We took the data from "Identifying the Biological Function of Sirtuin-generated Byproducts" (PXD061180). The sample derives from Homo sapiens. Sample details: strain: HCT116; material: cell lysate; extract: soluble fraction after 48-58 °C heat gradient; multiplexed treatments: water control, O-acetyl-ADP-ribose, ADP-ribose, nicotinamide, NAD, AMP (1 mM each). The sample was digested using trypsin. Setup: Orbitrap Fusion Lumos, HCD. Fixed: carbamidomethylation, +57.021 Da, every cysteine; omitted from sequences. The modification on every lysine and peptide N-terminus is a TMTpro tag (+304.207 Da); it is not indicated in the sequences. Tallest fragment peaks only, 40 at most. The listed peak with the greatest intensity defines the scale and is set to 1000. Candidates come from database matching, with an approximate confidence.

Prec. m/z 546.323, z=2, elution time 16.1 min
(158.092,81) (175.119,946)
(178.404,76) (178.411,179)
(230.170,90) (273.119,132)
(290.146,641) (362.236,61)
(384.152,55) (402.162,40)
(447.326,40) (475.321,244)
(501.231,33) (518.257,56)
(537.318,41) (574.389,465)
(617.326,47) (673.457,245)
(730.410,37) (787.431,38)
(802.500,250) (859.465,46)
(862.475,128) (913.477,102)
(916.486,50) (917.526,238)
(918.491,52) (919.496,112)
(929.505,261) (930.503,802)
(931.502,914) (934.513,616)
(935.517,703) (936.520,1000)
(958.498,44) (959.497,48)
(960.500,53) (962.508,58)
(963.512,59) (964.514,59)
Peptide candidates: {"GLVVEDR": "99%"}
Chemical formula: C41[13C]7H83N11[15N]2O15; Matched intensity: 39%; Bond coverage: 6 of 6; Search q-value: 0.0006; From protein: Eukaryotic translation initiation factor 3 subunit H (EIF3H, O15372); Residues: 69-75; Taxon: Homo sapiens; Measured neutral mass: 1090.631 Da; Residues the ladder does not order: none
Annotation:
158.092: y1-NH3+
175.119: y1+
273.119: y2-NH3+
290.146: y2+
362.236: b1+
402.162: y3-NH3+
447.326: a2+
475.321: b2+
501.231: y4-NH3+
518.257: y4+
537.318: precursor-H2O++
574.389: b3+
617.326: y5+
673.457: b4+
730.410: y6+
802.500: b5+
917.526: b6+